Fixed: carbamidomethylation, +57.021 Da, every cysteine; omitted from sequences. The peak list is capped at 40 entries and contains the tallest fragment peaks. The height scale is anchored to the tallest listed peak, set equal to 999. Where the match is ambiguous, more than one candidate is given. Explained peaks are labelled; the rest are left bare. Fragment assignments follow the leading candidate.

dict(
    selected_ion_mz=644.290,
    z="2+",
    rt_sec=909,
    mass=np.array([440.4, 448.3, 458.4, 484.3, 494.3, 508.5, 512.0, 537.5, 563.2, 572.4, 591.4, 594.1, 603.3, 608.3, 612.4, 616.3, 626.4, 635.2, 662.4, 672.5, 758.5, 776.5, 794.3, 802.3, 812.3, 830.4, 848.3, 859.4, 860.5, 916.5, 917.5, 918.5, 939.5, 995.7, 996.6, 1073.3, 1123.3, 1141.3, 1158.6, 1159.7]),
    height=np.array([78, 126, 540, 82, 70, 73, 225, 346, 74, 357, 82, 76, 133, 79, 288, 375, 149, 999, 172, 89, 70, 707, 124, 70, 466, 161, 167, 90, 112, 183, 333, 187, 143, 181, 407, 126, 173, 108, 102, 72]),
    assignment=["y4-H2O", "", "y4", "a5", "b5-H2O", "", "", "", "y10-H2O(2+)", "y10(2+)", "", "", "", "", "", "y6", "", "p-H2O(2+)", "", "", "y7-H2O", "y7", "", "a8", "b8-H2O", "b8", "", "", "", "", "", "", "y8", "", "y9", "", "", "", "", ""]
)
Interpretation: SGM(ox)GYCGTPTIK
Confidence: 99%
Modified residues: oxidation on M3 | Molecular formula: C53H86N14O19S2 | Intensity explained: 55% | Bond coverage: 6 of 11 | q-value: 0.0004 | Source protein: Inosine-5'-monophosphate dehydrogenase (guaB, A0A5D0WJG9) | Taxon: Acetobacterium wieringae | Precursor neutral mass: 1286.565 Da | Stretches of unproven order: S1-G2, G7-T8, P9-K12

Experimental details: Species in the dataset: Acetobacterium wieringae and Anaerotignum neopropionicum DSM 3847. Recorded for this sample: strain: Acetobacterium wieringae strain JM + Anaerotignum neopropionicum DSM 3847; material: cell pellet; treatment: carbon monoxide with 20 mM acetate; medium: basal medium with 1 mM formate, 0.1 g/L yeast extract, 20 mM acetate, CO/N2/CO2 (50:30:20) headspace; time: day 4; extract: SDS lysate, in-gel trypsin digest; fraction: gel slice 2. Digestion: trypsin. Mass spectrometer LTQ Orbitrap, fragmentation CID. Fragments were measured at unit resolution, so match them within 0.5 m/z.